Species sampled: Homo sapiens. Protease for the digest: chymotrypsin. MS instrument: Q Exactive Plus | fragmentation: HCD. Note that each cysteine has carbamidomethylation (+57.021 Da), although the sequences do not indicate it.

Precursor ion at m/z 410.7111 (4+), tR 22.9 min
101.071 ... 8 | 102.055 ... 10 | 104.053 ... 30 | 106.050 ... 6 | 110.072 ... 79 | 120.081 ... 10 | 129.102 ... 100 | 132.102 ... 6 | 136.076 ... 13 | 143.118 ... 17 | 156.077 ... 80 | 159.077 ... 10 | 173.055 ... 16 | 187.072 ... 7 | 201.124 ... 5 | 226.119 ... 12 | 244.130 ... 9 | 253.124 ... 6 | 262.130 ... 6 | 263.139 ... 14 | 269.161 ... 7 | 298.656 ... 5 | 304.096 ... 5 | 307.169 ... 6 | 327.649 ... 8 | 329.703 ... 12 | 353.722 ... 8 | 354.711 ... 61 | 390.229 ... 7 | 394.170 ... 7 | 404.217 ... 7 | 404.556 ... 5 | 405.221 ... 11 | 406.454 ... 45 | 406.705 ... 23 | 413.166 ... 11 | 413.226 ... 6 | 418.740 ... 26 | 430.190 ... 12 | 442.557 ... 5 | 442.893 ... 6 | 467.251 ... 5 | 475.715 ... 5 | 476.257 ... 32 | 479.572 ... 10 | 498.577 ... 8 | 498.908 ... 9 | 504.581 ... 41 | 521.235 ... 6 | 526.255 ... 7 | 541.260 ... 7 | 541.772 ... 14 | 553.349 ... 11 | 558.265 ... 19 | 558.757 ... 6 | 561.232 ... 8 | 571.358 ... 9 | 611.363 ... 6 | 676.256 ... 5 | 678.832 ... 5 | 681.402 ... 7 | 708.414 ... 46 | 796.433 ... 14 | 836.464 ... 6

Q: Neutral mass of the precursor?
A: 1638.815 Da. Working: subtract the proton mass 1.00728 from the m/z, then multiply by 4.

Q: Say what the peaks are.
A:
mz,ion
156.077,y(1) +H
269.161,y(2) +L
611.363,y(5) +SRV
708.414,y(6) +P
354.711,y(6)²⁺
390.229,y(7)²⁺ +A
836.464,y(8) +G
418.740,y(8)²⁺
476.257,y(9)²⁺ +D
541.772,y(10)²⁺ +M
404.217,y(11)³⁺ +K
442.557,y(12)³⁺ +D
504.581,y(14)³⁺ +GE
430.190,b(4)
558.757,b(11)²⁺
467.251,y(9)-H2O²⁺
413.166,b(4)-NH3
541.260,b(5)-NH3
394.170,b(7)-NH3²⁺
406.454,parent-NH3⁴⁺
159.077,internal GE-CO
173.055,internal DG
187.072,internal GE
226.119,internal GAP
244.130,internal DK
304.096,internal MDG
553.349,internal PSRVL
102.055,E immonium
104.053,M immonium
110.072,H immonium
406.705,parent-NH3⁴⁺+i
442.893,y(12)³⁺+i

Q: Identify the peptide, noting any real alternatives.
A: KGEDKMDGAPSRVLH
Confidence: 0.99

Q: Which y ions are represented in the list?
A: y1, y2, y5, y6, y7, y8, y9, y10, y11, y12 and y14.

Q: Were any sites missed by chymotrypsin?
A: The sequence shows 1: after L14.

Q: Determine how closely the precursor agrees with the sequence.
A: The error is +0.3 ppm relative to the theoretical m/z of 410.7110.

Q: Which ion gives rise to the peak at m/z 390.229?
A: At m/z 390.229 the ion is y(7)²⁺, which denotes the last 7 residues (APSRVLH), charge 2+.